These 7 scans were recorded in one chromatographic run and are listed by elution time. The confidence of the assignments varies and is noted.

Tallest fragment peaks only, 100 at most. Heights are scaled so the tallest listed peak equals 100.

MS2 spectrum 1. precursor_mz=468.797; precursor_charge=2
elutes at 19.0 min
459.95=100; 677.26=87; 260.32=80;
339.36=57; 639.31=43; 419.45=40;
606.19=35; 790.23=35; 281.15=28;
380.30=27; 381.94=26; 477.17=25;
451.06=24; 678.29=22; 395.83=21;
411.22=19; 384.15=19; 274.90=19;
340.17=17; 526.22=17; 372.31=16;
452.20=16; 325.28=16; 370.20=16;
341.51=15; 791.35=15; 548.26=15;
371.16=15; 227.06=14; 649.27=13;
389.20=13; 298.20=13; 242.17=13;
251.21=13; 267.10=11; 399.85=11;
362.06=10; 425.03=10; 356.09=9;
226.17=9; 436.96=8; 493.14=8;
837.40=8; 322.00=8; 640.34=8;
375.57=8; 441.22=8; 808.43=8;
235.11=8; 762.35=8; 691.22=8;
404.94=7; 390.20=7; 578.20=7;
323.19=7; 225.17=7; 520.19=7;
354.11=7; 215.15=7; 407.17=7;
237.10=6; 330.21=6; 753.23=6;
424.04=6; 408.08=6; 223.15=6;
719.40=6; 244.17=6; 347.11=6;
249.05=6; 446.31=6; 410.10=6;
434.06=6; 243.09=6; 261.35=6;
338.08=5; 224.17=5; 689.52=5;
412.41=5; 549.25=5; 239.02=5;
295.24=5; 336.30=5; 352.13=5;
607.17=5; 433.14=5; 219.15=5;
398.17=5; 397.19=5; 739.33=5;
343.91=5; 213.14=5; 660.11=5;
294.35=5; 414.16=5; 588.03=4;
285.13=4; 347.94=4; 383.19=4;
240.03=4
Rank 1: VK(+70.04)IHEIK
Estimated confidence: strong
Protein's organism: Bacillus subtilis; Precursor neutral mass: 935.579 Da
Peak labels: prec-H2O++ at 459.95, b5 at 677.26, y2 at 260.32, b5++ at 339.36, y5 at 639.31, y6++ at 419.45, b2-NH3 at 281.15, b5 13C at 678.29, b3 at 411.22, y4 at 526.22, b4 at 548.26, y3 at 389.20, b2 at 298.20, y2-H2O at 242.17, y6 at 837.40, y5 13C at 640.34, b3 13C at 412.41, b4 13C at 549.25

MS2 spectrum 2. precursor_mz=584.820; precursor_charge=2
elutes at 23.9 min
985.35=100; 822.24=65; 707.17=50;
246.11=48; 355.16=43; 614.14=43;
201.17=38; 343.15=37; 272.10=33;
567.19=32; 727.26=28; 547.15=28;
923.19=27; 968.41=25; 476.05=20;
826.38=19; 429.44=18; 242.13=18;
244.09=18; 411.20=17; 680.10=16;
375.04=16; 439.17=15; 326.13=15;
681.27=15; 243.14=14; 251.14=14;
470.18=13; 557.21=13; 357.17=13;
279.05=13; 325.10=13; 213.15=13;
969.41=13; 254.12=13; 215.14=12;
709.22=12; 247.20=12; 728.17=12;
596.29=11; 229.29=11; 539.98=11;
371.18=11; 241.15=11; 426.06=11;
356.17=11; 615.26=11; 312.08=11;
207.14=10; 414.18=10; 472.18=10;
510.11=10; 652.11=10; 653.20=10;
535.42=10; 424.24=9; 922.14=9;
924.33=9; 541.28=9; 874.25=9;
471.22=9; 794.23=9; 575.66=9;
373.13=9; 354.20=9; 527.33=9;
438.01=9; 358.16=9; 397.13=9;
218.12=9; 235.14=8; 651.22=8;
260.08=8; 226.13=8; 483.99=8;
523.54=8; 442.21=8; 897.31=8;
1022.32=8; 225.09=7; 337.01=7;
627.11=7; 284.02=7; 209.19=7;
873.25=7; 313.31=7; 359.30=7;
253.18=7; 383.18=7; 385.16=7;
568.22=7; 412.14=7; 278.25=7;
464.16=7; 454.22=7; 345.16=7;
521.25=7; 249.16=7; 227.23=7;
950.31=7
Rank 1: TVAAVLGSN(+0.98)HAK
Estimated confidence: very strong
Protein's organism: Bacillus subtilis; Precursor neutral mass: 1167.625 Da
Peak labels: y3 at 355.16, y6 at 614.14, b2 at 201.17, b4 at 343.15, b3 at 272.10, y7 at 727.26, y10 at 968.41, y8 at 826.38, a3 at 244.09, y4 at 470.18, y5 at 557.21, b4-H2O at 325.10, y10 13C at 969.41, b3-H2O at 254.12, y7 13C at 728.17, y3 13C at 356.17, y6 13C at 615.26, a5 at 414.18, b5-H2O at 424.24, y2 at 218.12, b5 at 442.21, y9 at 897.31

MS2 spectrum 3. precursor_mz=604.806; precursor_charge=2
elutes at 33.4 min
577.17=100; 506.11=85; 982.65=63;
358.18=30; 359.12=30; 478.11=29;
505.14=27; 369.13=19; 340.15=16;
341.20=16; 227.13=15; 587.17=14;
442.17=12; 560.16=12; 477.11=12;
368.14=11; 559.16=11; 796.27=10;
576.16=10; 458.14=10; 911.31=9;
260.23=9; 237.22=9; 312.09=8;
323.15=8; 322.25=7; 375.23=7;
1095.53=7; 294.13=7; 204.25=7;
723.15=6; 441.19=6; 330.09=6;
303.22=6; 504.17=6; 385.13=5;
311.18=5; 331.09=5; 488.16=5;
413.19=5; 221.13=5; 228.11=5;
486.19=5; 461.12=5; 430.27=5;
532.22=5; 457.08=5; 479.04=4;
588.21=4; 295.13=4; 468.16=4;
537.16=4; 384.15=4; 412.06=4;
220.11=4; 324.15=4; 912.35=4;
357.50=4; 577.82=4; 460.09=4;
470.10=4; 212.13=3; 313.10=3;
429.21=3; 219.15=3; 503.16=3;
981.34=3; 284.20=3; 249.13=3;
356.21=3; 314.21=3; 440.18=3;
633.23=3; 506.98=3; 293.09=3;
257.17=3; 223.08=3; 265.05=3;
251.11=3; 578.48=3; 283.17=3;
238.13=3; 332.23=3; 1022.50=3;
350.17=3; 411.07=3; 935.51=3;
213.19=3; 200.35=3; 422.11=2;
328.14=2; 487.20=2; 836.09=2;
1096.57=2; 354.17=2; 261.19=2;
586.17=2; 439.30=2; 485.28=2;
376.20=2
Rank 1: IIADYEQ(+0.98)DLK
Estimated confidence: strong
Protein's organism: Bacillus subtilis; Precursor neutral mass: 1207.597 Da
Peak labels: y8 at 982.65, y3-NH3 at 358.18, b2 at 227.13, y6 at 796.27, b5 at 576.16, y7 at 911.31, y2 at 260.23, y3 at 375.23, y9 at 1095.53, y4 at 504.17, a4 at 385.13, b4 at 413.19, y4-H2O at 486.19, y7 13C at 912.35, y5 at 633.23, y9 13C at 1096.57, y3 13C at 376.20

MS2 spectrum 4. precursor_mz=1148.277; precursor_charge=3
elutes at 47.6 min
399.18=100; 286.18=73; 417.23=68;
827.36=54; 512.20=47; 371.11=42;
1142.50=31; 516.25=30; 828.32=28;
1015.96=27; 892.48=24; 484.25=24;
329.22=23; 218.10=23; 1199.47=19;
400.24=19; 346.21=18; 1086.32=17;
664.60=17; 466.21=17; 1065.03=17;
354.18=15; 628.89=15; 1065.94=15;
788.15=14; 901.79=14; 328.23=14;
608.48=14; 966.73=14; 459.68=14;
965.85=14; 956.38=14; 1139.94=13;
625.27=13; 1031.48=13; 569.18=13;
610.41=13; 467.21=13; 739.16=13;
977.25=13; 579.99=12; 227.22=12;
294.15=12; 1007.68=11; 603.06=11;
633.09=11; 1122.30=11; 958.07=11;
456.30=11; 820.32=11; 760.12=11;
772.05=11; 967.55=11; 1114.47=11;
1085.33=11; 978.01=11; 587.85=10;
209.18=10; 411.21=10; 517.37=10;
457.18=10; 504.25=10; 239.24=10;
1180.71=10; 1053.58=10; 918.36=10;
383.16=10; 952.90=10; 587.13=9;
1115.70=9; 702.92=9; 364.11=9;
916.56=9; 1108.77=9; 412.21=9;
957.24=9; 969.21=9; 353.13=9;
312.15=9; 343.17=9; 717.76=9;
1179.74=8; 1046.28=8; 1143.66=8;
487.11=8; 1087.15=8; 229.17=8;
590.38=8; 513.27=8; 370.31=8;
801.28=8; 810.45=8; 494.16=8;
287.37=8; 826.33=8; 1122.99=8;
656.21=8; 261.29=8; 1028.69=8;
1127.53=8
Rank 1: GIDLIIGGHTHTLVDKMEVVNNEEPTIVAQAK selected as M+1
Estimated confidence: strong
Protein's organism: Bacillus subtilis; Precursor neutral mass: 3441.809 Da (M+1 peak)
Peak labels: b4 at 399.18, b3 at 286.18, y4 at 417.23, y8 at 827.36, b5 at 512.20, y5 at 516.25, y8 13C at 828.32, y2 at 218.10, b4 13C at 400.24, y3 at 346.21, b20++ at 1065.03, b12++ at 608.48, b6 at 625.27, b21++ at 1122.30, b15++ at 772.05, b11 or y20++ at 1114.47, y5 13C at 517.37, b5 13C at 513.27, y8-NH3 at 810.45, b5-H2O at 494.16

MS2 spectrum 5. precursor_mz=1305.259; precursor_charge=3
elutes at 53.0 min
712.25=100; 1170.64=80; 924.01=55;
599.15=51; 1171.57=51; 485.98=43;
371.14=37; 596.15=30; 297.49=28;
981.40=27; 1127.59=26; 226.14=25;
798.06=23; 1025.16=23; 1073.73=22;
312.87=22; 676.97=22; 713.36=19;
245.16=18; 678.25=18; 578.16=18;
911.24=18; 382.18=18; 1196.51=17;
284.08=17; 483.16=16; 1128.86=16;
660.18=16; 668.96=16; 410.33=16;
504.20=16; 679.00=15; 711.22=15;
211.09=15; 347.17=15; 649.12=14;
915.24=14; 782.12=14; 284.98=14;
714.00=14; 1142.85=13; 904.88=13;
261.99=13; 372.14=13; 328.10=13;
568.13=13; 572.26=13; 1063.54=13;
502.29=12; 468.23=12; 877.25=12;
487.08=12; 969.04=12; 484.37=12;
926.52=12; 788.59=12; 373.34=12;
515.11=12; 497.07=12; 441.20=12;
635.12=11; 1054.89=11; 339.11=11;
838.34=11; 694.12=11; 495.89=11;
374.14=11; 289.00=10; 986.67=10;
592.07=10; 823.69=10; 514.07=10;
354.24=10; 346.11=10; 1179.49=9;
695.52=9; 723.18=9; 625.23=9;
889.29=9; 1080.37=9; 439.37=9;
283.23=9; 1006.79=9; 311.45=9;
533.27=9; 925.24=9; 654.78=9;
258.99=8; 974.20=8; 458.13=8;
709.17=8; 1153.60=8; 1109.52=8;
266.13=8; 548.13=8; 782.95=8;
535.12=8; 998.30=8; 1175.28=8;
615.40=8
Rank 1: LPAGAGEGEESESFADEEM(+15.99)NPQSSNYPFTILLDSHK selected as M+1
Estimated confidence: strong
Next best: LPAGAGEGEESESFADEEM(+15.99)N(+0.98)PQSSNYPFTILLDSHK (very weak)
Protein's organism: Bacillus subtilis; Precursor neutral mass: 3912.755 Da (M+1 peak)
Peak labels, assuming the first: y6 at 712.25, y10 at 1170.64, y16++ at 924.01, y5 at 599.15, y10 13C at 1171.57, y4 at 485.98, y3 at 371.14, b7 at 596.15, y6 13C at 713.36, b7-H2O at 578.16, b10 at 911.24, y2 at 284.08, b2 at 211.09, b9 at 782.12, y3 13C at 372.14, y4 13C at 487.08, y8 at 926.52, b4 at 339.11, b9 13C at 782.95, b11 at 998.30

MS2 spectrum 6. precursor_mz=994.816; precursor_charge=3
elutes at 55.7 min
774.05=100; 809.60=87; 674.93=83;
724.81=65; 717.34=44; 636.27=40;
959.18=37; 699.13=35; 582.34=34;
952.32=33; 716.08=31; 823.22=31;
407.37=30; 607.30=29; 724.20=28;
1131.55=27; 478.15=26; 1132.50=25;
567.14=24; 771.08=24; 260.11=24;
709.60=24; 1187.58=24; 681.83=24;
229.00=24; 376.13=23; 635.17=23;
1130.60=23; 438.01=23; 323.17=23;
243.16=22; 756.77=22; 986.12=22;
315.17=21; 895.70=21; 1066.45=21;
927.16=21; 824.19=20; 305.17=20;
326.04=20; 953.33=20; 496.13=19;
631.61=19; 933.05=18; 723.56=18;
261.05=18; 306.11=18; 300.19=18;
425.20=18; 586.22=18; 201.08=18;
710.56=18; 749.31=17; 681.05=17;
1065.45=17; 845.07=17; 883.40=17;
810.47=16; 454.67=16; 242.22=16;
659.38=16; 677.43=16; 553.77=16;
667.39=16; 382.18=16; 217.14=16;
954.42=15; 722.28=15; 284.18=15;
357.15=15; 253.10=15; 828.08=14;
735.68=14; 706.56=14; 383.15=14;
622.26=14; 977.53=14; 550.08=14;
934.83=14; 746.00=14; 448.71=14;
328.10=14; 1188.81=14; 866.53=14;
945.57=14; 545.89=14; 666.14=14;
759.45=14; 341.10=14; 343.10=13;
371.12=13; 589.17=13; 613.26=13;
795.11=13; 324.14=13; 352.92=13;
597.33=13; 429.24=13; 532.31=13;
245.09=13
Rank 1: NAHDEGFYREEVVALGELETDEAFLK selected as M+1
Estimated confidence: very strong
Protein's organism: Bacillus subtilis; Precursor neutral mass: 2981.426 Da (M+1 peak)
Peak labels: b13++ at 774.05, b14++ at 809.60, b11++ at 674.93, b12++ at 724.81, b17++ at 959.18, y8 at 952.32, y7 at 823.22, y3 at 407.37, y5 at 607.30, y4 at 478.15, b5 at 567.14, b7 at 771.08, y2 at 260.11, b20++ at 1130.60, b4 at 438.01, b3 at 323.17, y7 13C at 824.19, y8 13C at 953.33, y9 at 1065.45, y6 at 722.28, b5++ at 284.18

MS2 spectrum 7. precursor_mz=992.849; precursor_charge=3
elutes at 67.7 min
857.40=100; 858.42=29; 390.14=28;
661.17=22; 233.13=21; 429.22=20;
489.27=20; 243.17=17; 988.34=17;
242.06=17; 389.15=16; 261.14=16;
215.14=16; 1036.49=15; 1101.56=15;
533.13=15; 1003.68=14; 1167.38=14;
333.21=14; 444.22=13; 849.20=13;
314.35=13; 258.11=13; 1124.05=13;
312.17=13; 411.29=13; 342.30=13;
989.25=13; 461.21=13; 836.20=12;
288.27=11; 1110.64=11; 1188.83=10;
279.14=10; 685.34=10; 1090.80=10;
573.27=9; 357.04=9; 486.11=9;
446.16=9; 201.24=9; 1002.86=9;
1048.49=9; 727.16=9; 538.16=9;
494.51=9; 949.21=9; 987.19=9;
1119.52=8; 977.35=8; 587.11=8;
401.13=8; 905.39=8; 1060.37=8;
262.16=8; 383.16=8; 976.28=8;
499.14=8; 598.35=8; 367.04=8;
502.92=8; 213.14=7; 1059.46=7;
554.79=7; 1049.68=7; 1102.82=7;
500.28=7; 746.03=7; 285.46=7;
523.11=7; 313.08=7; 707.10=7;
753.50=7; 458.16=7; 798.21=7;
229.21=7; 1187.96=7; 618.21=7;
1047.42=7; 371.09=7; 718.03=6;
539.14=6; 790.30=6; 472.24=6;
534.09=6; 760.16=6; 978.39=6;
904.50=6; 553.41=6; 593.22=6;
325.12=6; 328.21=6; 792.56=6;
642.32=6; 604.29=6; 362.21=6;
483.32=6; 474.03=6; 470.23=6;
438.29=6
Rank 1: unassigned
Precursor neutral mass: 2975.525 Da

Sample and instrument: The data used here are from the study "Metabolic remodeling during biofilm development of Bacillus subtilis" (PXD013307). Taxon: Bacillus subtilis subsp. subtilis NCIB 3610 = ATCC 6051 = DSM 10. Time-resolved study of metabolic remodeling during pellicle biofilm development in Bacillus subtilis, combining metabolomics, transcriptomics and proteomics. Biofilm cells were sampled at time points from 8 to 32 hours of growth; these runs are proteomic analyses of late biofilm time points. The sample: strain: NCIB 3610; material: pellicle biofilm cells; time: 28 h. Proteolysis was carried out with trypsin. Fragmentation method: HCD. MS2 resolution: low (0.5 m/z tolerance).